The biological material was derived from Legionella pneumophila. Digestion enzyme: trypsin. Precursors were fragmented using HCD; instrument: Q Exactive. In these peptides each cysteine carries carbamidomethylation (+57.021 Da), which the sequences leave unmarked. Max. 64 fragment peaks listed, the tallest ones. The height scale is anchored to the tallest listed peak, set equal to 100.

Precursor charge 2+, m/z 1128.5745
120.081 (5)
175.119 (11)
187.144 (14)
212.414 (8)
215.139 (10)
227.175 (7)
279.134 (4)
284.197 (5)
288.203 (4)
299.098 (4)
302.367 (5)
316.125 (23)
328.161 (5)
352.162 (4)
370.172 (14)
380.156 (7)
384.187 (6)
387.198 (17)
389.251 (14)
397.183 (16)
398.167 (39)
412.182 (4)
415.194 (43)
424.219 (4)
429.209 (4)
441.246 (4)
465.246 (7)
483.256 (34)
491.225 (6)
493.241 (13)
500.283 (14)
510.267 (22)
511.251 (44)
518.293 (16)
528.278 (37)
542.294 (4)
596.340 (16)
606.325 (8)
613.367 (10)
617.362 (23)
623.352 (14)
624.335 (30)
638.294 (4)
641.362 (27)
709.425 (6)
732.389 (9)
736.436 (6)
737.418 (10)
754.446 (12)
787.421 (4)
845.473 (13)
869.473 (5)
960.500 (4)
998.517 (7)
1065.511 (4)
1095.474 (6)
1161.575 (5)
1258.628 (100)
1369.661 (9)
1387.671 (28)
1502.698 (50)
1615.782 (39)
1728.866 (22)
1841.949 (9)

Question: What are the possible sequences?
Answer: SGGNVLLLDEPSNDLDVETLR (0.99)

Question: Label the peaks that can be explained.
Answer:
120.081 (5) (?)
175.119 (11) (y1)
187.144 (14) (internal-TL-28)
212.414 (8) (?)
215.139 (10) (internal-TL)
227.175 (7) (internal-LL)
279.134 (4) (?)
284.197 (5) (?)
288.203 (4) (y2)
299.098 (4) (b4-17)
302.367 (5) (?)
316.125 (23) (b4)
328.161 (5) (internal-GGNV)
352.162 (4) (?)
370.172 (14) (?)
380.156 (7) (?)
384.187 (6) (?)
387.198 (17) (a5)
389.251 (14) (y3)
397.183 (16) (b5-18)
398.167 (39) (b5-17)
412.182 (4) (?)
415.194 (43) (b5)
424.219 (4) (?)
429.209 (4) (?)
441.246 (4) (?)
465.246 (7) (?)
483.256 (34) (?)
491.225 (6) (?)
493.241 (13) (?)
500.283 (14) (y4-18)
510.267 (22) (b6-18)
511.251 (44) (b6-17)
518.293 (16) (y4)
528.278 (37) (b6)
542.294 (4) (?)
596.340 (16) (?)
606.325 (8) (?)
613.367 (10) (a7)
617.362 (23) (y5)
623.352 (14) (b7-18)
624.335 (30) (b7-17)
638.294 (4) (?)
641.362 (27) (b7)
709.425 (6) (?)
732.389 (9) (y6)
736.436 (6) (b8-18)
737.418 (10) (b8-17)
754.446 (12) (b8)
787.421 (4) (?)
845.473 (13) (y7)
869.473 (5) (b9)
960.500 (4) (y8)
998.517 (7) (b10)
1065.511 (4) (?)
1095.474 (6) (?)
1161.575 (5) (y10)
1258.628 (100) (y11)
1369.661 (9) (y12-18)
1387.671 (28) (y12)
1502.698 (50) (y13)
1615.782 (39) (y14)
1728.866 (22) (y15)
1841.949 (9) (y16)

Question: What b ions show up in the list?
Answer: b4, b5, b6, b7, b8, b9 and b10.

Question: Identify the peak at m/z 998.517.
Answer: The ion b10 accounts for m/z 998.517: the first 10 residues (SGGNVLLLDE), charge 1+.